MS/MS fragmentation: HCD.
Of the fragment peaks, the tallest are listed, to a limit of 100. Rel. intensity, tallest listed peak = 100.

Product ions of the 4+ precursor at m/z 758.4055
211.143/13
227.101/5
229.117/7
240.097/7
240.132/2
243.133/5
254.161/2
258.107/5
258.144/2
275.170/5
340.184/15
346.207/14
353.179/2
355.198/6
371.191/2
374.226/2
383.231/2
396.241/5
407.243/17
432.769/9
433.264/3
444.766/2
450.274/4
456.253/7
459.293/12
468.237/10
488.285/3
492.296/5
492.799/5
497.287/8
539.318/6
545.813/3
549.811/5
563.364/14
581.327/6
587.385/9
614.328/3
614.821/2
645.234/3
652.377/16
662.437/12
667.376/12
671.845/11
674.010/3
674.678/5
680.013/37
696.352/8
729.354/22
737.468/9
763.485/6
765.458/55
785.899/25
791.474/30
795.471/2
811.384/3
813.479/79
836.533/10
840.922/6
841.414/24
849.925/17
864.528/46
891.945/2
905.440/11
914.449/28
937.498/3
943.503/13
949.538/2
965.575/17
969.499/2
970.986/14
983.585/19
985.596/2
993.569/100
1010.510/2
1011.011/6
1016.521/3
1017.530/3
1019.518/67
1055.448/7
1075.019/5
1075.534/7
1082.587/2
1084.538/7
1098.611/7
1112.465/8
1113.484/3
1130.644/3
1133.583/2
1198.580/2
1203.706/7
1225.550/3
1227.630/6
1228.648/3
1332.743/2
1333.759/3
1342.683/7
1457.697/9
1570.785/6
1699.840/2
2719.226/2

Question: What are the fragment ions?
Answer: 275.170 [y2] | 346.207 [y3] | 459.293 [y4] | 587.385 [y5] | 813.479 [y7] | 407.243 [y7^2] | 983.585 [y9] | 492.296 [y9^2] | 1098.611 [y10] | 549.811 [y10^2] | 614.328 [y11^2] | 1342.683 [y12] | 671.845 [y12^2] | 1457.697 [y13] | 729.354 [y13^2] | 1570.785 [y14] | 785.899 [y14^2] | 849.925 [y15^2] | 914.449 [y16^2] | 970.986 [y17^2] | 1019.518 [y18^2] | 680.013 [y18^3] | 1133.583 [y20^2] | 943.503 [y25^3] | 456.253 [b4] | 652.377 [b6] | 765.458 [b7] | 383.231 [b7^2] | 864.528 [b8] | 432.769 [b8^2] | 993.569 [b9] | 497.287 [b9^2] | 545.813 [b10^2] | 1203.706 [b11] | 1332.743 [b12] | 258.144 [y2-NH3] | 795.471 [y7-H2O] | 965.575 [y9-H2O] | 840.922 [y15-H2O^2] | 841.414 [y15-NH3^2] | 905.440 [y16-H2O^2] | 1010.510 [y18-H2O^2] | 1011.011 [y18-NH3^2] | 1075.534 [y19-NH3^2] | 374.226 [b7-H2O^2] | 488.285 [b9-H2O^2] | 737.468 [a7] | 836.533 [a8] | 211.143 [internal PL] | 227.101 [internal EP] | 229.117 [internal VE] | 240.097 [internal EQ-H2O] | 243.133 [internal LE] | 254.161 [internal PR] | 258.107 [internal EQ] | 340.184 [internal EPL] | 353.179 [internal LEQ-H2O] | 355.198 [internal PEK] | 371.191 [internal LEQ] | 539.318 [internal PEKLA] | 563.364 [internal PRPVI] | 581.327 [internal PLEQL] | 667.376 [internal PEKLAQ] | 696.352 [internal PLEQLD] | 492.799 [y9^2 iso1]

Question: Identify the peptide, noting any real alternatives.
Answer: TTPRPVIVEPLEQLDDEDGLPEKLAQK
Confidence in the match: 99%

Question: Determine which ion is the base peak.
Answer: m/z 993.569 is assigned as b9, that is, the first 9 residues (TTPRPVIVE), charge 1+.

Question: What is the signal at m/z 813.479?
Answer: m/z 813.479 is labelled y7, which refers to the last 7 residues (PEKLAQK), charge 1+.

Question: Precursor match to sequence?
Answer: Compared with the calculated m/z (758.4053), the error amounts to +0.3 ppm.